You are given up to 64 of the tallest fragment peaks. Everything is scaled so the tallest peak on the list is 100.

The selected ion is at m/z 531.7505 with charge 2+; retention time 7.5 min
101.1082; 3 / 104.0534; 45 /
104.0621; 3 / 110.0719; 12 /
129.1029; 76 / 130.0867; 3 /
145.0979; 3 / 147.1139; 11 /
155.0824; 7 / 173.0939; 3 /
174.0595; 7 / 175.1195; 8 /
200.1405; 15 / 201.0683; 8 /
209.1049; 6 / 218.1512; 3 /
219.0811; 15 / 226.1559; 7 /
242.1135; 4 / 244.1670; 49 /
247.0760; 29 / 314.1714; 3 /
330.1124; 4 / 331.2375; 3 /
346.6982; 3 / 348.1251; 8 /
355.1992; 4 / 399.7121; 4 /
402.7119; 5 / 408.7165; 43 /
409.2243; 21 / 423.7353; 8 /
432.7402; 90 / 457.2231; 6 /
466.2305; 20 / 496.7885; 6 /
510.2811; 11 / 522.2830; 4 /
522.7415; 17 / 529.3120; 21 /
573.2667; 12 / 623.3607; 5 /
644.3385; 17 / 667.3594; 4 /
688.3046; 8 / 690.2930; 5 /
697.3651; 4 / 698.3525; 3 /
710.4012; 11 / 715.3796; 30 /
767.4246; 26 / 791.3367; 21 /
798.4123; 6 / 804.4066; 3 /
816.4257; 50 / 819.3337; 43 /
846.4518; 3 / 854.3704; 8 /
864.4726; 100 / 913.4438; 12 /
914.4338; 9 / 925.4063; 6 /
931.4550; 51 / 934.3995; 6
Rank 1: MDTADREPK (confidence 99%)
Modified residues: none; Calculated monoisotopic mass: 1061.4812 Da; Precursor mass error: +5.0 ppm; Explained intensity: 60%; Backbone bonds with an ion: 8 of 8; Protein: Chemotaxis protein CheR (C3Y92_04150, A0A4P6HIU2); Measured neutral mass: 1061.486 Da; Cleavage: one end was not made by the enzyme
Peak assignments:
101.1082: immonium K
104.0534: immonium M
129.1029: y1-H2O
130.0867: y1-NH3
145.0979: int TA-CO
147.1139: y1
155.0824: int TA-H2O
173.0939: int TA
219.0811: a2
226.1559: y2-H2O
244.1670: y2
247.0760: b2
330.1124: b3-H2O
348.1251: b3
355.1992: y3-H2O
399.7121: y7-H2O 2+
408.7165: y7 2+
457.2231: y8-H2O 2+
466.2305: y8 2+
522.7415: precursor-H2O 2+
529.3120: y4
644.3385: y5
690.2930: b6
697.3651: y6-H2O
698.3525: y6-NH3
715.3796: y6
791.3367: a7
798.4123: y7-H2O
816.4257: y7
819.3337: b7
913.4438: y8-H2O
914.4338: y8-NH3
931.4550: y8

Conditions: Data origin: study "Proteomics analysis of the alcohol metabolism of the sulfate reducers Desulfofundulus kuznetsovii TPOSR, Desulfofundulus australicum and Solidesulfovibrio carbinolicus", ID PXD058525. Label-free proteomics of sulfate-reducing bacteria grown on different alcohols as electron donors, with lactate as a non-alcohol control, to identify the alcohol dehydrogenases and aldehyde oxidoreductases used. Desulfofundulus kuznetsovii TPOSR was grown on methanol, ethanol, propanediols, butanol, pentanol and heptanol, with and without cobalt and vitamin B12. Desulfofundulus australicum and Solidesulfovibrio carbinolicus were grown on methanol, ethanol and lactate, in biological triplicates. The sample: material: cells; genotype: wild type; treatment: electron donor: methanol; dose: 20 mM; medium: sulfate basal medium with cobalt and vitamin B12; time: mid-exponential phase. Digested with trypsin. These are HCD spectra acquired on Orbitrap Exploris 480.